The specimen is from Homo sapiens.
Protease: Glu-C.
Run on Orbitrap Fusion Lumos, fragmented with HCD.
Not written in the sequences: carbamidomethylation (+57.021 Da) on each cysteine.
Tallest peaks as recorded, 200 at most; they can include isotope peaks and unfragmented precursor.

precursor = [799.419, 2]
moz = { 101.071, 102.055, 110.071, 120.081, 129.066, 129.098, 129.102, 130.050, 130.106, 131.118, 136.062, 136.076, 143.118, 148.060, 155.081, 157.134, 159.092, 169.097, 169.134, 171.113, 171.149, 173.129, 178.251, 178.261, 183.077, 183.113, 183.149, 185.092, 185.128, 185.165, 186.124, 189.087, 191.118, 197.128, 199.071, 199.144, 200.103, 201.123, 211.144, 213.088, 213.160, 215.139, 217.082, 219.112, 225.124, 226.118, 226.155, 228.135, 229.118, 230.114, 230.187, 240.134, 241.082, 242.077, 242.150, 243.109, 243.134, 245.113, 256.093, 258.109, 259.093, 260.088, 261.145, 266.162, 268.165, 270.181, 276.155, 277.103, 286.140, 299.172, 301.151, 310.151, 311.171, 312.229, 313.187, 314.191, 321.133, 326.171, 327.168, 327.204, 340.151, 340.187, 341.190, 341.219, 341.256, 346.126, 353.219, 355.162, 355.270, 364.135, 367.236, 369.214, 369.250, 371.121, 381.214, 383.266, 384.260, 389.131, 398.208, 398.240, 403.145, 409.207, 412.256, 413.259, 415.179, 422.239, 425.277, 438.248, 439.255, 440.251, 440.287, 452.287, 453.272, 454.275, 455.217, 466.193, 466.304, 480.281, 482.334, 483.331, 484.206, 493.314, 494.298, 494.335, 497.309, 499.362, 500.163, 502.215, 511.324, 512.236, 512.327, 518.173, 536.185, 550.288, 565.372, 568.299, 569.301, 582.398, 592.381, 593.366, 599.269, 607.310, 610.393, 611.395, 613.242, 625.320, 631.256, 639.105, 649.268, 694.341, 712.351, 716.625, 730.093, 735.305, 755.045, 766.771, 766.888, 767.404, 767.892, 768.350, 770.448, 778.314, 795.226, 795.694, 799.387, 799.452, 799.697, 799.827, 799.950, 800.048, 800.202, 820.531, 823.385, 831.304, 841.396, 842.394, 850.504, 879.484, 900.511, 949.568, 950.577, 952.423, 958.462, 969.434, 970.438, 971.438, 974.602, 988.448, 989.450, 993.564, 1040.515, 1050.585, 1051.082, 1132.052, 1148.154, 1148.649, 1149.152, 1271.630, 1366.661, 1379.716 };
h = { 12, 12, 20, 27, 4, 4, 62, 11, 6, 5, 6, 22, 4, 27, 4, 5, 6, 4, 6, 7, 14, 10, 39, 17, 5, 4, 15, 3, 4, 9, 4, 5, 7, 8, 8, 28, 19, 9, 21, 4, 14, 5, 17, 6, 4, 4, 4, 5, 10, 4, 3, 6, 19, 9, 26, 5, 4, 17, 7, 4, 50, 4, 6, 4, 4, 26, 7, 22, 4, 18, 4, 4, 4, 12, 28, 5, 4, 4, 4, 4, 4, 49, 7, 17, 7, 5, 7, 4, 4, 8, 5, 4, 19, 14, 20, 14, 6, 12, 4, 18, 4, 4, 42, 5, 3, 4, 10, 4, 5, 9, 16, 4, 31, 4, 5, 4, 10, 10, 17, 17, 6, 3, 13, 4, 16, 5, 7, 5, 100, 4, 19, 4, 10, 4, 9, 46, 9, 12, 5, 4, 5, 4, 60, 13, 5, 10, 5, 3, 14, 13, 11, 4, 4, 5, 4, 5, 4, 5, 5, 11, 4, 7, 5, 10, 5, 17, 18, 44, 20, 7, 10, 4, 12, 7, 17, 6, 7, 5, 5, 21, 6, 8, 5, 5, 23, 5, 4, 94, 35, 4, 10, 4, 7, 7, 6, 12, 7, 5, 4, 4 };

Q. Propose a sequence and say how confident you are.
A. VVLQAVPLEIDGSEE
P(correct): 0.99

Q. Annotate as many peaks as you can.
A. immonium Q = 101.071; immonium E = 102.055; y1-H2O+ = 130.050; y1+ = 148.060; a2+ = 171.149; b2+ = 199.144; int(DGS-H2O) = 242.077; y2-H2O+ = 259.093; int(DGS) = 260.088; int(AVP) = 268.165; y2+ = 277.103; int(IDG) = 286.140; int(QAV) = 299.172; b3+ = 312.229; int(LQA) = 313.187; int(LQA) isotope = 314.191; int(PLE) = 340.187; int(PLE) isotope = 341.190; int(VLQ) = 341.219; y3-H2O+ = 346.126; y3+ = 364.135; int(DGSE) = 389.131; y4-H2O+ = 403.145; int(VLQA) = 412.256; int(VLQA) isotope = 413.259; int(EIDG) = 415.179; int(VPLE) = 439.255; b4+ = 440.287; int(PLEI) = 453.272; int(PLEI) isotope = 454.275; a5+ = 483.331; b5-H2O+ = 493.314; b5-NH3+ = 494.298; b5+ = 511.324; b5+ isotope = 512.327; y5-H2O+ = 518.173; y5+ = 536.185; int(PLEID) = 568.299; int(PLEID) isotope = 569.301; a6+ = 582.398; b6-H2O+ = 592.381; b6-NH3+ = 593.366; b6+ = 610.393; b6+ isotope = 611.395; int(PLEIDG) = 625.320; y6-H2O+ = 631.256; y6+ = 649.268; y7+ = 778.314; b8+ = 820.531; b9+ = 949.568; b9+ isotope = 950.577; y9-H2O+ = 970.438; y9-H2O+ isotope = 971.438; y9+ = 988.448; y9+ isotope = 989.450

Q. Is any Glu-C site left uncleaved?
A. Yes: after E9 and E14 (2 in all).

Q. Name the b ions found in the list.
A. b2, b3, b4, b5, b6, b8 and b9.

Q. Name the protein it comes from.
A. RRP12-like protein (RRP12, Q5JTH9), residues 546 to 560.